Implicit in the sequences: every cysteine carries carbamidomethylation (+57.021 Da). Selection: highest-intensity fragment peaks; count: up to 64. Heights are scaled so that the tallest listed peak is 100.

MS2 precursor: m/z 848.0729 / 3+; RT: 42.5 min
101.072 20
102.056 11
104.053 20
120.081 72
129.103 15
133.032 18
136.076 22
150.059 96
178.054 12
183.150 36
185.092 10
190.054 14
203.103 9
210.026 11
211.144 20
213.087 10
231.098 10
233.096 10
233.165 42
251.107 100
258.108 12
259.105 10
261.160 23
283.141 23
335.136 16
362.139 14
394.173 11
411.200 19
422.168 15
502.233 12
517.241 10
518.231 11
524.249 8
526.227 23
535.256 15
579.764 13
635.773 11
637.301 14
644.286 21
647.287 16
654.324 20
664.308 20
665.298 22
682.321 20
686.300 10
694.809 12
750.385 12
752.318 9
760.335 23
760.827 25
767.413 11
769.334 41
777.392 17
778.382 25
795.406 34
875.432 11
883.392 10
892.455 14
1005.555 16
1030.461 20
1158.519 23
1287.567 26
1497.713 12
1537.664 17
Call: FLSNGYIPIPGQQDKDNFQETM
Estimated confidence: strong
Cleavages seen: 7 of 21; Protein match: Myosin-10 (MYH10, P35580); Measured neutral mass: 2541.197 Da; Residues whose order the peaks leave open: F1-L2, S3-Y6, P10-E20
Fragment annotation:
| m/z | ion |
|---|---|
| 150.059 | y1 |
| 251.107 | y2 |
| 1537.664 | y13 |
| 769.334 | y13^2 |
| 261.160 | b2 |
| 682.321 | b6 |
| 795.406 | b7 |
| 892.455 | b8 |
| 233.096 | y2-18 |
| 362.139 | y3-18 |
| 760.335 | y13-18^2 |
| 760.827 | y13-17^2 |
| 502.233 | b5-17 |
| 664.308 | b6-18 |
| 665.298 | b6-17 |
| 777.392 | b7-18 |
| 778.382 | b7-17 |
| 875.432 | b8-17 |
| 233.165 | a2 |
| 654.324 | a6 |
| 767.413 | a7 |
| 183.150 | IP-28 internal |
| 203.103 | ET-28 internal |
| 211.144 | IP internal |
| 213.087 | ET-18 internal |
| 231.098 | ET internal |
| 258.108 | QE internal |
| 259.105 | SNG internal |
| 283.141 | PGQ internal |
| 335.136 | NGY internal |
| 411.200 | PGQQ internal |
| 422.168 | SNGY internal |
| 526.227 | PGQQD internal |
| 101.072 | immonium Q |
| 102.056 | immonium E |
| 104.053 | immonium M |
| 120.081 | immonium F |
| 136.076 | immonium Y |

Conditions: The sample material stems from Homo sapiens. Recorded for this sample: strain: HUVEC; material: endothelial cell lysate immunoprecipitate; treatment: VEGF; time: 60 min; method: nanoLC-MS/MS Q Exactive, label-free DDA. Peptide fragmentation: HCD.